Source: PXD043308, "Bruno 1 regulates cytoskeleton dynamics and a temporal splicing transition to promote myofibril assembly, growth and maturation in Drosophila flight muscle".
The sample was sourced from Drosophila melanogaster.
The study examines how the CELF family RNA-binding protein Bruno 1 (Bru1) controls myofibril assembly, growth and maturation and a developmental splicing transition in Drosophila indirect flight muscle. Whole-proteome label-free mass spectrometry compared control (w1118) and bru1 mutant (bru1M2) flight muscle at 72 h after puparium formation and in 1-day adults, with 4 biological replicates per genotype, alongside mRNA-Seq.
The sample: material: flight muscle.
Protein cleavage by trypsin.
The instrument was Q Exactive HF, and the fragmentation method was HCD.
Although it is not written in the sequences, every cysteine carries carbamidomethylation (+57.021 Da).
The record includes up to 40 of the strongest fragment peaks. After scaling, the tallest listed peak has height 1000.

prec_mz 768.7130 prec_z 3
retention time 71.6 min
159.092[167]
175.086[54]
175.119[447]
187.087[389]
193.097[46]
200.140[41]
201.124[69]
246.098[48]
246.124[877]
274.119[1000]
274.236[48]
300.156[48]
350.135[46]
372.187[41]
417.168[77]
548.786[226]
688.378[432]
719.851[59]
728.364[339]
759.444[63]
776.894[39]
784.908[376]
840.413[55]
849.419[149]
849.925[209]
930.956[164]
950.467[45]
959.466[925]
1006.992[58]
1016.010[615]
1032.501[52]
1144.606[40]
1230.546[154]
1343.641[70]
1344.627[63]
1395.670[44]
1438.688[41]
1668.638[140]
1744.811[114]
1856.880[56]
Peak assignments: [(274.119, "b2"), (959.466, "y15 2+"), (246.124, "a2"), (1016.010, "y16 2+"), (175.119, "y1"), (688.378, "y5"), (784.908, "y12 2+"), (728.364, "y11 2+"), (548.786, "y8 2+"), (159.092, "imm(W)"), (930.956, "y14 2+"), (849.419, "b7"), (719.851, "y11-NH3 2+"), (840.413, "y13-H2O 2+"), (350.135, "int. GYE"), (950.467, "y15-H2O 2+"), (1438.688, "y11-NH3"), (372.187, "y3-NH3")]
Putative peptide: SWLGYELPFDRHDWIVDR
Certainty: very likely, 90%
Could also be: -
Modifications: none
Elemental formula: C108H150N28O29
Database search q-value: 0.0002
From protein: Holocytochrome c-type synthase (Cchl, Q9VD55)